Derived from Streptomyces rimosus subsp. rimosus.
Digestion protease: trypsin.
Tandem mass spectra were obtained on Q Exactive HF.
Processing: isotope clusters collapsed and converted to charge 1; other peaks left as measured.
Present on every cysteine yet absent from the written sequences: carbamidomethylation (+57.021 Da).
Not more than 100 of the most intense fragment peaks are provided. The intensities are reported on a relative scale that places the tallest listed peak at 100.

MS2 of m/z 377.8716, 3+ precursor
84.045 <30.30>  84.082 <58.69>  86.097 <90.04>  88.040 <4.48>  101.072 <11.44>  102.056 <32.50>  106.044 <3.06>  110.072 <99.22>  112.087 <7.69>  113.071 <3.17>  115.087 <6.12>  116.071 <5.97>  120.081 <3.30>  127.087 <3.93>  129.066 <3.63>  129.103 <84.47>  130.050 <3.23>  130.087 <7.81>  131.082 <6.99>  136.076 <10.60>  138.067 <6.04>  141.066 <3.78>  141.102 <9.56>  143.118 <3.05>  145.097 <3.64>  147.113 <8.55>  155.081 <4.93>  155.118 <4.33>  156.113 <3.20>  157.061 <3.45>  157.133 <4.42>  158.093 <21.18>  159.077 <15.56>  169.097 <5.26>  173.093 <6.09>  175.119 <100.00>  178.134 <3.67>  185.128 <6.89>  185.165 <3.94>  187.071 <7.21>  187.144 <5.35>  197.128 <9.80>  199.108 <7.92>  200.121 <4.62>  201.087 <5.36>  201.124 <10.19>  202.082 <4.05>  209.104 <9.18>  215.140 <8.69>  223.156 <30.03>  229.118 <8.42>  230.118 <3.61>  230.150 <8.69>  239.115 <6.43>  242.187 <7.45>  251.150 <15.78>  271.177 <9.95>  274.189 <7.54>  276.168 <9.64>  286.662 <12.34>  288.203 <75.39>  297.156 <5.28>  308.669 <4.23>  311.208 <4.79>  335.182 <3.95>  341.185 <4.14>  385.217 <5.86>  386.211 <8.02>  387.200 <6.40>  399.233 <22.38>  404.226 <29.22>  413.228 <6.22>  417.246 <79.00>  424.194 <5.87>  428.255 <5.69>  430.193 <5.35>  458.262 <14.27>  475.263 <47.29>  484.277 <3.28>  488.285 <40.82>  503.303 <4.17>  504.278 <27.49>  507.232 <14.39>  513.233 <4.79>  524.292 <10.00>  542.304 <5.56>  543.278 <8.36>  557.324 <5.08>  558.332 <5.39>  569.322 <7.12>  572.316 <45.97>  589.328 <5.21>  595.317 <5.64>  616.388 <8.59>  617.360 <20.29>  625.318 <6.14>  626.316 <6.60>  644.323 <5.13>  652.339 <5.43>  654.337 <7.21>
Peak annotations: 175.119 y1 | 288.203 y2 | 417.246 y3 | 488.285 y4 | 589.328 y5 | 242.187 b2 | 428.255 b4 | 543.278 b5 | 644.323 b6 | 158.093 y1-NH3 | 271.177 y2-NH3 | 399.233 y3-H2O | 200.121 y3-H2O^2 | 141.102 b3-H2O^2 | 626.316 b6-H2O | 430.193 int(KGED) | 84.045 E-H2O immonium | 84.082 K-NH3 immonium | 86.097 L/I immonium | 88.040 D immonium | 102.056 E immonium | 112.087 R-NH3 immonium
Putative IDs: {"LKGEDTAEIR": "98%"}
Theoretical neutral mass: 1130.5932 Da | Error: -0.2 ppm | Matched intensity: 43% | Cleavages seen: 7 of 9 | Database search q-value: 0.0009 | Order not fixed by the main ion series: L1-K2, G3-E4